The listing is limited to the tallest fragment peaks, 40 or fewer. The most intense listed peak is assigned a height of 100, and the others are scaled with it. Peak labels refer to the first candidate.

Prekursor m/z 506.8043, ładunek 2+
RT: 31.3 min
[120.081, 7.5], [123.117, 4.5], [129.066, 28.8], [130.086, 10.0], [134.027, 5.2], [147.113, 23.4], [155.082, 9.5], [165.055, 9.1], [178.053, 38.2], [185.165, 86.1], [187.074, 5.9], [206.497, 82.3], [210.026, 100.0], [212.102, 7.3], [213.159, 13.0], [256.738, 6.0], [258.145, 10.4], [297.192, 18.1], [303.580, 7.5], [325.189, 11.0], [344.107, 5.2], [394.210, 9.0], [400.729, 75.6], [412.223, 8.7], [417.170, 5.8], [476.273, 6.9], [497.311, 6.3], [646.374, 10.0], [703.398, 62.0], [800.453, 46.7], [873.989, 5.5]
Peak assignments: y1 +K = 147.11; y4 +SLE = 476.27; y6 +GL = 646.37; y7 +G = 703.40; y8 +P = 800.45; y8^2 = 400.73; b2 +VI = 213.16; y1-17 = 130.09; y2-18 = 258.15; a2 = 185.17; internal PG = 155.08; internal PGG = 212.10; internal IPGG = 325.19
Best hit: VIPGGLSLEK
Confidence in the match: near certain
PTMs: none; Calculated mass: 1011.5964 Da; Explained intensity: 51%; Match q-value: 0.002; Measured neutral mass: 1011.594 Da

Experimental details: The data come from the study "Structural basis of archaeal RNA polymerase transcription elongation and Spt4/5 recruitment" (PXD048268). The sample derives from Pyrococcus furiosus. Structure-function study of archaeal RNA polymerase and Spt4/5 in Pyrococcus furiosus. Affinity purification-mass spectrometry compared His-tagged RNA polymerase (rpoD-tagged strain) pulldowns with a His-tag-only control strain to identify interacting proteins, four replicates each. Experimental condition: strain: HisOnly; material: His-tag affinity eluate from cell lysate; genotype: plasmid expressing 6xHis-tag only; treatment: pulldown bait: His-tag only (control); time: 12 hours growth; medium: half-strength SME with yeast extract, peptone, pyruvate; setting: 95 °C, anaerobic. Digestion of the proteins employed trypsin. The mass spectrometer used for acquisition was Q Exactive HF.